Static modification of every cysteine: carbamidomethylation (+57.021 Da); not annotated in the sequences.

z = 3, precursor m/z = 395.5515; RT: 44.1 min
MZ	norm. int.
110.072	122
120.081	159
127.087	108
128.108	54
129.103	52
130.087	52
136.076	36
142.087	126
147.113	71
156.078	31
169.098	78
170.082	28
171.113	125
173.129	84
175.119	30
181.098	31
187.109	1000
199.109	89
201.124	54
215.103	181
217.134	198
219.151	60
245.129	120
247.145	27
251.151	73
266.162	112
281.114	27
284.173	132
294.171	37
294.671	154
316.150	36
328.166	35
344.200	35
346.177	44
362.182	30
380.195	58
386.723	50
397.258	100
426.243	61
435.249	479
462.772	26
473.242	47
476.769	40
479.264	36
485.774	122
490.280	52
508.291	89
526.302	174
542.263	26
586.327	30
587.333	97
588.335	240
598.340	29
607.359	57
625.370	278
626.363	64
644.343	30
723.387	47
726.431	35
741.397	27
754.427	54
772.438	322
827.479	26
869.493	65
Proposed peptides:
  DVTPFVELHK | very high, 99%
Mods: none; Elemental formula: C55H85N13O16; Monoisotopic mass: 1183.6237 Da; Organism: Homo sapiens; Neutral mass: 1183.633 Da; Order not shown by the fragments: D1-V2
Fragment assignments:
110.072	imm(H)
120.081	imm(F)
129.103	y1-H2O
130.087	y1-NH3
147.113	y1
171.113	TP-CO internal
173.129	VT-CO internal
181.098	TP-H2O internal
187.109	a2
199.109	TP internal
201.124	VT internal
215.103	b2
217.134	PF-CO internal
219.151	FV-CO internal
245.129	PF internal
247.145	FV internal
251.151	LH internal
266.162	y2-H2O
284.173	y2
316.150	b3
328.166	TPF-H2O internal
344.200	PFV internal
346.177	TPF internal
362.182	ELH-H2O internal
380.195	ELH internal
386.723	y6^2+
397.258	y3
426.243	y7-H2O^2+
435.249	y7^2+
473.242	PFVE internal
476.769	y8-H2O^2+
479.264	VELH internal
485.774	y8^2+
508.291	y4-H2O
526.302	y4
542.263	b5-H2O
586.327	PFVEL internal
607.359	y5-H2O
625.370	y5
723.387	PFVELH internal
754.427	y6-H2O
772.438	y6
869.493	y7

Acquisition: Sample source (organism): Homo sapiens. Fragmentation method: HCD.